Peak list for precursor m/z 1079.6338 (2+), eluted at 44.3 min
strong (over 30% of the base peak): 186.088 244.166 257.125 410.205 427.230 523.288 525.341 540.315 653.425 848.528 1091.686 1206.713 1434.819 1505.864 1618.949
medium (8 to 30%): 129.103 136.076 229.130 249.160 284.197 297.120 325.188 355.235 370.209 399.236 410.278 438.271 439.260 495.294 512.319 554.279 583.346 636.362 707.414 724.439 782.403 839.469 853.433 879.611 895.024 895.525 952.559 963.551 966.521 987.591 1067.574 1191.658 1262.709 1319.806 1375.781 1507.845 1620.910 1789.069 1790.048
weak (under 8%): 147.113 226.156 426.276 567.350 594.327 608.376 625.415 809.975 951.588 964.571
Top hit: NAALGILADIDPDLIKPAIPK (confident)
Calculated mass: 2157.2409 Da; Precursor mass error: +5.6 ppm; Matched intensity: 74%; Backbone bonds with an ion: 14 of 20; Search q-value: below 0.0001; Observed mass: 2157.253 Da
Fragment annotation: [(129.10, "y1-H2O"), (147.11, "y1"), (186.09, "b2"), (226.16, "y2-H2O"), (229.13, "a3"), (244.17, "y2"), (257.13, "b3"), (284.20, "internal LGI"), (355.24, "internal ALGI"), (370.21, "b4"), (399.24, "a5"), (410.21, "b5-NH3"), (410.28, "y4-H2O"), (427.23, "b5"), (512.32, "a6"), (523.29, "b6-NH3"), (525.34, "y5"), (540.32, "b6"), (567.35, "internal PDLIK"), (707.41, "b8-NH3"), (724.44, "b8"), (809.98, "y15 2+"), (839.47, "b9"), (879.61, "y8"), (895.02, "y17 2+"), (895.53, "y17 2+ iso1"), (952.56, "b10"), (1067.57, "b11"), (1091.69, "y10"), (1206.71, "y11"), (1319.81, "y12"), (1434.82, "y13"), (1505.86, "y14"), (1618.95, "y15"), (1789.07, "y17")]

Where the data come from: Species listed for the study: Nitratidesulfovibrio vulgaris str. Hildenborough and Methanococcus maripaludis S2. The sample: treatment: monoculture; material: whole cells; medium: CCMA medium, anaerobic, 37 °C; time: stationary phase. Enzymatic digestion was performed using trypsin. Fragmentation: HCD; instrument: Orbitrap Exploris 480.